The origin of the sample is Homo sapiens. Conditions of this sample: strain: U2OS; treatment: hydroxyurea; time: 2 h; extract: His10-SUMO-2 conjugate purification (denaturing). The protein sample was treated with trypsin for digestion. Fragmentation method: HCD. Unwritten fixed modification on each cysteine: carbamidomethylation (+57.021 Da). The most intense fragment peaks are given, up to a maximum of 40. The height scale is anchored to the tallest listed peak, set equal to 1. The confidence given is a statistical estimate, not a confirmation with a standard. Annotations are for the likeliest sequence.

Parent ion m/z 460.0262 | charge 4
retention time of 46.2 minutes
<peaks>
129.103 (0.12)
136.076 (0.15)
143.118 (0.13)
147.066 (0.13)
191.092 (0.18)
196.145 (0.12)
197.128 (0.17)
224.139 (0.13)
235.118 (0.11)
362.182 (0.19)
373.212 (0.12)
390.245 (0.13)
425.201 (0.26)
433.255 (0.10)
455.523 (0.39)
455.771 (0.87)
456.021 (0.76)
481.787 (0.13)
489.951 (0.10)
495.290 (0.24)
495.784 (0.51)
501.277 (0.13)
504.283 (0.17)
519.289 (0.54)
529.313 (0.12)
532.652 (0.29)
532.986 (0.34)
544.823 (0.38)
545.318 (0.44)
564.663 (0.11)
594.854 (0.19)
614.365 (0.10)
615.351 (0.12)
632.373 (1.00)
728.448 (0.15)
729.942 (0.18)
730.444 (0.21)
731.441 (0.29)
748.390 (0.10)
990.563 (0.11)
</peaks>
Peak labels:
- 390.245: y3 +RSK
- 519.289: y4 +E
- 632.373: y5 +L
- 731.441: y6 +V
- 729.942: y12²⁺
- 532.652: y13³⁺ +H
- 129.103: y1-H2O
- 501.277: y4-H2O
- 614.365: y5-H2O
- 615.351: y5-NH3
- 224.139: b2-H2O
- 362.182: b3-NH3
- 495.290: b8-H2O²⁺
- 495.784: b8-NH3²⁺
- 544.823: b9-H2O²⁺
- 545.318: b9-NH3²⁺
- 594.854: b10-NH3²⁺
- 455.523: parent-H2O⁴⁺
- 455.771: parent-NH3⁴⁺
- 197.128: internal-PV
- 433.255: internal-YLR
- 136.076: imm Y
- 456.021: parent-NH3⁴⁺ 13C
- 532.986: y13³⁺ 13C
- 730.444: y12²⁺ 13C
Putative peptide: QLHYLRPVVVLERSK [90%]
Modified residues: none | Calculated monoisotopic mass: 1836.0734 Da | Precursor mass error: +1.3 ppm | Matched intensity: 80% | Protein: Zinc finger protein Rlf (RLF, Q13129) | Residues: 1878-1892 | Species: Homo sapiens | Residues the ladder does not order: Q1-L2, Y4-V9, R13-K15